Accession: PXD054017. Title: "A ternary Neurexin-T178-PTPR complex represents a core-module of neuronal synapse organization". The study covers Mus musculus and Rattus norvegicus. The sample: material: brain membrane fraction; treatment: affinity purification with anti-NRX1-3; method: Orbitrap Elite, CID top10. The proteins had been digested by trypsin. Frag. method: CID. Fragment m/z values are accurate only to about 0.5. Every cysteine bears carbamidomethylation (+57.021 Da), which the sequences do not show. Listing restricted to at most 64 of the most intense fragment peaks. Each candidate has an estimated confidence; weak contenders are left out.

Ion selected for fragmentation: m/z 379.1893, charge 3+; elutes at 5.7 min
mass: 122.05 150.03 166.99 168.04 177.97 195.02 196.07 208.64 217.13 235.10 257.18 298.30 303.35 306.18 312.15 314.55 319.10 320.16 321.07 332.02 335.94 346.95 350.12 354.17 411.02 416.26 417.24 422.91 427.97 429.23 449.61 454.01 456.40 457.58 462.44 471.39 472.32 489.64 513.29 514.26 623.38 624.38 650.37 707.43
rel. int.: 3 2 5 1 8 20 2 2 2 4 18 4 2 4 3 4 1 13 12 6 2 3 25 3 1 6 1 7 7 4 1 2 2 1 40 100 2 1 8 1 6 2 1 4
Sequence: GHPHGHPPGSR 99%
PTMs: none
Chemical formula: C48H70N20O13
Calculated monoisotopic mass: 1134.5431 Da
Error: +2.6 ppm
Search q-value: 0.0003
Protein: Reticulon-4 receptor-like 1 (Rtn4rl1, Q8K0S5)
Residues the ladder does not order: G1-H2, P8-R11
Peak identities:
mz,ion
416.26,y4
513.29,y5
257.18,y5++
650.37,y6
707.43,y7
354.17,y7++
422.91,y8++
471.39,y9++
195.02,b2
429.23,b4
623.38,b6
312.15,b6++
462.44,y9-H2O++
417.24,y4 iso1
514.26,y5 iso1
624.38,b6 iso1